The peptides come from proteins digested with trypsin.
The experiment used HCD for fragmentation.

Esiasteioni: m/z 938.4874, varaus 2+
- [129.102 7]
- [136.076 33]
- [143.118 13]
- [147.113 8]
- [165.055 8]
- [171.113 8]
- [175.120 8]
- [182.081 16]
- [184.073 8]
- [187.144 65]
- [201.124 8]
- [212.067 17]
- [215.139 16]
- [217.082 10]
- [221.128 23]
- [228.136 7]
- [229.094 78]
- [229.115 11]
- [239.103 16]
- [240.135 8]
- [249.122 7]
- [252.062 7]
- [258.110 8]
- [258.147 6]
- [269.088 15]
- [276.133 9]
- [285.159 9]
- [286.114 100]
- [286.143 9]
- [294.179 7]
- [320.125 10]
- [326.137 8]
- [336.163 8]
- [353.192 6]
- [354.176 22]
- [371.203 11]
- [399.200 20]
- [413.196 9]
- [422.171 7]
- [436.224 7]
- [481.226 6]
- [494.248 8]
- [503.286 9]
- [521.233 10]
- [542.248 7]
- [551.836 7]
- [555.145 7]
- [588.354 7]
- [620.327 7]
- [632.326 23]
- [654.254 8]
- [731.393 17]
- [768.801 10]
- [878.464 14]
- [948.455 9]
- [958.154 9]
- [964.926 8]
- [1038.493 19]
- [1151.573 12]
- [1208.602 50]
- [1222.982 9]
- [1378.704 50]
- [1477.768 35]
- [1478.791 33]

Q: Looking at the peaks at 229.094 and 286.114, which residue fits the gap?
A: The peaks are 57.020 apart, matching glycine (G) with residue mass 57.021.

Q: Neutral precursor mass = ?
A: Neutral mass = 2 × (m/z − 1.00728) = 1874.960 Da.

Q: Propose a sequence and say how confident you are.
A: NNGIVGLGLC[Carbamidomethyl]FVEENLK - 99%

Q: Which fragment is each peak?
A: b3 at 286.11 | b2 at 229.09 | y12 at 1378.70 | y10 at 1208.60 | y13 at 1477.77 | y5 at 632.33 | b4 at 399.20 | y8 at 1038.49 | b2-NH3 at 212.07 | y6 at 731.39 | b3-NH3 at 269.09 | y7 at 878.46 | int(GI-CO) at 143.12 | y9 at 1151.57 | a4 at 371.20 | y4 at 503.29 | int(GI) at 171.11 | y1 at 147.11 | y1-H2O at 129.10 | int(NL) at 228.14

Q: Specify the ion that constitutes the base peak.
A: Peak m/z 286.114 -> b3: the first 3 residues (NNG), charge 1+.

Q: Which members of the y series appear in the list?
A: y1, y4, y5, y6, y7, y8, y9, y10, y12 and y13.

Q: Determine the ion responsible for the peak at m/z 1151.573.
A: mz=1151.573; ion=y9; description=the last 9 residues (LCFVEENLK), charge 1+

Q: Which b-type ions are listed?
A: b2, b3 and b4.